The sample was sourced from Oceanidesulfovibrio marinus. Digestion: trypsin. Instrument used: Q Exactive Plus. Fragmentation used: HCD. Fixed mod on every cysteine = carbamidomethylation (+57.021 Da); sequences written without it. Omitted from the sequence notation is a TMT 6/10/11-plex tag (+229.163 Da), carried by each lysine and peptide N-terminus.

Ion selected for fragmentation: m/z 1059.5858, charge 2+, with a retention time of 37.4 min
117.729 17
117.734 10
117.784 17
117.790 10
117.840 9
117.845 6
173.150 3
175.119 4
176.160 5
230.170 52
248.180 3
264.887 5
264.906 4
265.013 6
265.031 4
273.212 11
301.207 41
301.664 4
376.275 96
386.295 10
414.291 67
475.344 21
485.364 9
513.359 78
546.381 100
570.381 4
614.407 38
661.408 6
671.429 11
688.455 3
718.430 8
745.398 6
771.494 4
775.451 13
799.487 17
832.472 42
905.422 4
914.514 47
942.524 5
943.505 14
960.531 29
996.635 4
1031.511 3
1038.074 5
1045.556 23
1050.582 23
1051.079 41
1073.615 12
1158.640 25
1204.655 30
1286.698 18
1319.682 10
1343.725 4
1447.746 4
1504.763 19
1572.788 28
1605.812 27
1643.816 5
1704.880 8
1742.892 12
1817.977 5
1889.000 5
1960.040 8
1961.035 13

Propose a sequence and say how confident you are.
ALVTGQDMIQGGGDAVK [very high, 99%]

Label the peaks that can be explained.
230.170 tag ion, 273.212 a1, 301.207 b1, 376.275 y1, 386.295 a2, 414.291 b2, 475.344 y2, 485.364 a3, 513.359 b3, 546.381 y3, 614.407 b4, 661.408 y4, 671.429 b5, 718.430 y5, 771.494 a6, 775.451 y6, 799.487 b6, 832.472 y7, 914.514 b7, 942.524 y8-18, 943.505 y8-17, 960.531 y8, 1045.556 b8, 1050.582 prec-18^2+, 1051.079 prec-17^2+, 1073.615 y9, 1158.640 b9, 1204.655 y10, 1286.698 b10, 1319.682 y11, 1343.725 b11, 1447.746 y12, 1504.763 y13, 1572.788 b14, 1605.812 y14, 1643.816 b15, 1704.880 y15, 1742.892 b16, 1817.977 y16

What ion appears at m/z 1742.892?
mz=1742.892; ion=b16; description=the first 16 residues (ALVTGQDMIQGGGDAV), charge 1+

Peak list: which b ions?
b1, b2, b3, b4, b5, b6, b7, b8, b9, b10, b11, b14, b15 and b16.